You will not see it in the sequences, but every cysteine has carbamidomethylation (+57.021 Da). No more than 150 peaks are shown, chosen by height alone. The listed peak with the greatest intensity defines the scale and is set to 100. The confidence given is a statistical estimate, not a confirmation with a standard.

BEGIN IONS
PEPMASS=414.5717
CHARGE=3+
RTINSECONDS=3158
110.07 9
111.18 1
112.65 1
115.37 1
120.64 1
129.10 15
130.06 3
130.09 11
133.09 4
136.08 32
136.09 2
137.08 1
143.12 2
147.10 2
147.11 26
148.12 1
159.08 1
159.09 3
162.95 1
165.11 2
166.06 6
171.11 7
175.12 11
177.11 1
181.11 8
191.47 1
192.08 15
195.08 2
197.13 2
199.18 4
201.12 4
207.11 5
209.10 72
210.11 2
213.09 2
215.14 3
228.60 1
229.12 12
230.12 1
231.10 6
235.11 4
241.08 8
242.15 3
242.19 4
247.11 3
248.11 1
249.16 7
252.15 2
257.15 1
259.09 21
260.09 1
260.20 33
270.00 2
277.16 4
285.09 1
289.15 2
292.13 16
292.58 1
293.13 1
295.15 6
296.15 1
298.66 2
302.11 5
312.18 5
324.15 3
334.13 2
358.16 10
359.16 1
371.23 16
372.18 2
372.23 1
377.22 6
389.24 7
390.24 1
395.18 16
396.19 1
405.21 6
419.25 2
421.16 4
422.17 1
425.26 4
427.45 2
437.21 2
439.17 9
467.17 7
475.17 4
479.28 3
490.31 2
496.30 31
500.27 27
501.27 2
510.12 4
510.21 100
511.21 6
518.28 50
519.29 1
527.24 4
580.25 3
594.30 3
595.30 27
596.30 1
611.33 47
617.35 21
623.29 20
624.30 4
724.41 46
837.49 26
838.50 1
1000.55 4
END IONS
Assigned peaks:
imm(H) 110.07
imm(Y) 136.08
imm(Y) isotope 137.08
a2 143.12
b2 171.11
y1 175.12
b3 242.15
internal GAY 292.13
internal GAY isotope 293.13
y2-NH3 295.15
y2 312.18
a4 377.22
b4 405.21
y7++ 419.25
y3 425.26
internal DAIH 437.21
y4-NH3 479.28
y4 496.30
y5-NH3 594.30
y5 611.33
y6 724.41
y7 837.49
y7 isotope 838.50
y8 1000.55
Proposed peptides:
  IGAYLIDAIHR - almost certain, 99%
Modifications: none
Formula: C57H92N16O15
Theoretical neutral mass: 1240.6928 Da
Mass error: +0.4 ppm
Explained intensity: 29%
Cleavages seen: 9 of 10
Precursor neutral mass: 1240.693 Da
Probably mixed in: AHWDIVEELK [z=3] - y1 147.11, b2 209.10, y2 260.20, y3 389.24, b3 395.18, b4 510.21, y4 518.28, y5 617.35, b5 623.29

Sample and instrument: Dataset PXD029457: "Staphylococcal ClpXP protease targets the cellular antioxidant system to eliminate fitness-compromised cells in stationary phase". Sample: Staphylococcus aureus. The proteins had been digested by trypsin. MS/MS acquired on Orbitrap Fusion Lumos.